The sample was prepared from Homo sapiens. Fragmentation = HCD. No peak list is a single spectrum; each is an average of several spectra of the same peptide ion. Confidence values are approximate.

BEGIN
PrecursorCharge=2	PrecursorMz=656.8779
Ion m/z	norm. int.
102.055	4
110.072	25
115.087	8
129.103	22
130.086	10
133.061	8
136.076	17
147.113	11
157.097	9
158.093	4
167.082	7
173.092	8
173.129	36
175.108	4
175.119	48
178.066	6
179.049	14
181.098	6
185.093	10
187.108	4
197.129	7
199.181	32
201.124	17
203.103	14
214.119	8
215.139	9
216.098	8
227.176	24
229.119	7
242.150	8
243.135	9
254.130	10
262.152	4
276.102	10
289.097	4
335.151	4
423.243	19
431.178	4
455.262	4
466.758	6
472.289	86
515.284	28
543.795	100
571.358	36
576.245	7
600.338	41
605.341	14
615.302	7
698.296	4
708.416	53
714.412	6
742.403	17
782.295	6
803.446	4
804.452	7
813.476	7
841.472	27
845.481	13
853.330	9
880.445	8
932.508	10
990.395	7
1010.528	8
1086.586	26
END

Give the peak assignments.
| m/z | ion |
|---|---|
| 175.119 | y1 |
| 262.152 | y2 |
| 472.289 | y4 |
| 571.358 | y5 |
| 708.416 | y6 |
| 845.481 | y7 |
| 423.243 | y7^2 |
| 932.508 | y8 |
| 466.758 | y8^2 |
| 515.284 | y9^2 |
| 1086.586 | y10 |
| 543.795 | y10^2 |
| 600.338 | y11^2 |
| 227.176 | b2 |
| 605.341 | b6 |
| 742.403 | b7 |
| 841.472 | b8 |
| 158.093 | y1-NH3 |
| 455.262 | y4-NH3 |
| 199.181 | a2 |
| 714.412 | a7 |
| 813.476 | a8 |
| 157.097 | int. PS-CO |
| 167.082 | int. PS-H2O |
| 173.129 | int. LS-CO |
| 185.093 | int. PS |
| 197.129 | int. VP |
| 201.124 | int. LS |
| 110.072 | imm(H) |

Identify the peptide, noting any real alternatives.
ILGPSHHVPLSR
Conf.: 0.99
Other possibilities: -

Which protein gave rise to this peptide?
Protein MEMO1 (MEMO1, Q9Y316), residues 76 to 87.

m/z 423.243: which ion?
m/z 423.243 is assigned as y7^2, that is, the last 7 residues (HHVPLSR), charge 2+.

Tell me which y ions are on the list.
y1, y2, y4, y5, y6, y7, y8, y9, y10 and y11.

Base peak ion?
The peak at m/z 543.795 is y10^2: the last 10 residues (GPSHHVPLSR), charge 2+.